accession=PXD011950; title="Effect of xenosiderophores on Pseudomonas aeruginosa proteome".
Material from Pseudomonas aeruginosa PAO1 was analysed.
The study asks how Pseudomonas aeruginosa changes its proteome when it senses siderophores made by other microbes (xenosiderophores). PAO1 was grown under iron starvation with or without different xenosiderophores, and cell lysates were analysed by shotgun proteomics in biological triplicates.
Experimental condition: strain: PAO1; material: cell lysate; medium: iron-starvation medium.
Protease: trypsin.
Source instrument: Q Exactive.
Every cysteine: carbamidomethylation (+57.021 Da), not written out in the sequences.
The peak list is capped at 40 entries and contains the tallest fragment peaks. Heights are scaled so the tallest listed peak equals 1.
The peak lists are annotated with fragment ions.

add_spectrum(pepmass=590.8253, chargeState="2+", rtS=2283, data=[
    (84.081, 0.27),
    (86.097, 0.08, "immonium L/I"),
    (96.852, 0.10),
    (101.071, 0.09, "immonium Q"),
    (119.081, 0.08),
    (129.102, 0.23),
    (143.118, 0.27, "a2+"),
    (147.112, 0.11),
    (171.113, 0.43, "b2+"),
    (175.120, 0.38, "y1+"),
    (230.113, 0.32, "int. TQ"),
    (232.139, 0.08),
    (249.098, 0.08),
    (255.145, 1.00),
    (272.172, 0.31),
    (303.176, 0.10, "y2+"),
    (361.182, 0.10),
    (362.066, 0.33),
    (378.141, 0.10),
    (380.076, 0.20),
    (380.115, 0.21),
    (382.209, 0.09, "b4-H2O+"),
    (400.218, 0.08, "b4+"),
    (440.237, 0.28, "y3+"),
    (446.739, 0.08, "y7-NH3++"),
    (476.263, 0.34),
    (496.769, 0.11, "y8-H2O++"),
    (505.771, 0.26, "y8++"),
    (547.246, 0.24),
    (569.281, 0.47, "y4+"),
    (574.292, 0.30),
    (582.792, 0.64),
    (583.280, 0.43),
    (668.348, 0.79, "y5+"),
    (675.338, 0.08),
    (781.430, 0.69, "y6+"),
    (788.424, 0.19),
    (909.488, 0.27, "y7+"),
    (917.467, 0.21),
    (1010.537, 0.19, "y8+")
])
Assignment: VATQIVEHQR [very strong]
Molecular formula: C50H85N17O16; Theoretical neutral mass: 1179.6360 Da; Mass error: +0.0 ppm; Intensity explained: 47%; Bond coverage: 8 of 9; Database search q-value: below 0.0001; Protein: RNA polymerase sigma-54 factor (rpoN, P49988); Position in protein: 363-372; Organism: Pseudomonas aeruginosa; Order taken from the database: V1-A2